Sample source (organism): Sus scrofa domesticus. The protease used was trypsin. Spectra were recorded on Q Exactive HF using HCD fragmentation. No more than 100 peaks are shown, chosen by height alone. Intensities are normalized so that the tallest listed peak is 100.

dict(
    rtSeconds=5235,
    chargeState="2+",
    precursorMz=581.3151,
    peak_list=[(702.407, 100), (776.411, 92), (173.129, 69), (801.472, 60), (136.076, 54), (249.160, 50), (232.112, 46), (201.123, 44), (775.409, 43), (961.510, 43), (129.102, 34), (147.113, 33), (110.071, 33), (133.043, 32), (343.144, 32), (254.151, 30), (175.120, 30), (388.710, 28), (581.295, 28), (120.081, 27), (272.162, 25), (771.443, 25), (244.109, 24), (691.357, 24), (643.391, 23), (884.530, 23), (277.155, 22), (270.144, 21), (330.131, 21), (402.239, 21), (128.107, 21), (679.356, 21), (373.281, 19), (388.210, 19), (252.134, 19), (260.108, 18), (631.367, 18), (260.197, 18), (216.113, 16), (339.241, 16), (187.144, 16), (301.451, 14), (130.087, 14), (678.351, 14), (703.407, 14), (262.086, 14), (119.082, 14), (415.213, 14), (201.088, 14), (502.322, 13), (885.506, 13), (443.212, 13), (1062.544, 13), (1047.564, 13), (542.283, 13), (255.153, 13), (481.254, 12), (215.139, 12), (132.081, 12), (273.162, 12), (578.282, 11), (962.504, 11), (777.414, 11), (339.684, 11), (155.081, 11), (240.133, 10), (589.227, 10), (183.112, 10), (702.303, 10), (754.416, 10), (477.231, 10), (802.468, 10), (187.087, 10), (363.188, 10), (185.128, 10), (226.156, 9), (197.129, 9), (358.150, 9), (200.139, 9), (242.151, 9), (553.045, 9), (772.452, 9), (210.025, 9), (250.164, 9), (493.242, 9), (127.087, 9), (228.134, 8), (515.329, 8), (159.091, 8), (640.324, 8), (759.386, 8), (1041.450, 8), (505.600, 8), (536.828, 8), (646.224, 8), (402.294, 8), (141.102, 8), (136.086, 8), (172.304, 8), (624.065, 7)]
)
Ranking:
1. VTC(cam)VAEELLK | 0.99
Mods: carbamidomethylation on C3 | Calculated mass: 1160.6111 Da | Mass error: +3.9 ppm | Share of listed intensity explained: 32% | Backbone bonds with an ion: 9 of 9 | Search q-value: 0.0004 | Measured neutral mass: 1160.616 Da | Stretches of unproven order: none
Labelled peaks: y6 at 702.407 | a2 at 173.129 | y7 at 801.472 | b2 at 201.123 | y8 at 961.510 | y1-H2O at 129.102 | y1 at 147.113 | imm. C(cam) at 133.043 | b3-H2O at 343.144 | AEE internal at 330.131 | y3 at 373.281 | y5 at 631.367 | y2 at 260.197 | y1-NH3 at 130.087 | y6 isotope at 703.407 | y4 at 502.322 | AEEL internal at 443.212 | y9 at 1062.544 | y8++ at 481.254 | b2-H2O at 183.112 | y7 isotope at 802.468